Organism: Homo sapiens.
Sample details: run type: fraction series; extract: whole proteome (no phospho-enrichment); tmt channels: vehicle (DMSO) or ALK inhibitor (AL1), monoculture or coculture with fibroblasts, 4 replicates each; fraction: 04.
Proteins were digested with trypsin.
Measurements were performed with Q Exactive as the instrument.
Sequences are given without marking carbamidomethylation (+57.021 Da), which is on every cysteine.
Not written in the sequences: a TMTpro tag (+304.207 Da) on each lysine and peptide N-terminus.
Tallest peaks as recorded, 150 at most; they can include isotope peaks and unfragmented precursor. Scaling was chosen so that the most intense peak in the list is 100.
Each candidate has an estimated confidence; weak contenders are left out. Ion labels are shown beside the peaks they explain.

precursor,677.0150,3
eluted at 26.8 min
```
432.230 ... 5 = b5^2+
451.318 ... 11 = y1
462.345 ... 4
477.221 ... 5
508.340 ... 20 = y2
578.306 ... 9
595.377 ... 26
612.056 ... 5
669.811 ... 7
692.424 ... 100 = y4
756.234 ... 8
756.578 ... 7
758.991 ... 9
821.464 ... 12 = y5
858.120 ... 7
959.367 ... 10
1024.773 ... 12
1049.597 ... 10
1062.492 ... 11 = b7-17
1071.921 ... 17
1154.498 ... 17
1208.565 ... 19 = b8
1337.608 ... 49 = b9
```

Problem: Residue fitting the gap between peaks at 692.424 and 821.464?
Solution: Delta = 129.040; match: glutamate (E) (residue mass 129.043).

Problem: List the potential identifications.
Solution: RASEDSEEEPSGK
Certainty: 99%

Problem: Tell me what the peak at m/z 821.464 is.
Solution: The peak at m/z 821.464 belongs to y5, i.e. the last 5 residues (EPSGK), charge 1+.

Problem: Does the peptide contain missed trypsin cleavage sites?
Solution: The missed-cleavage count is 1, with no cut after R1.

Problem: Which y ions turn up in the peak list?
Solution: y1, y2, y4 and y5.

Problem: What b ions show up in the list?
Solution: b5, b8 and b9.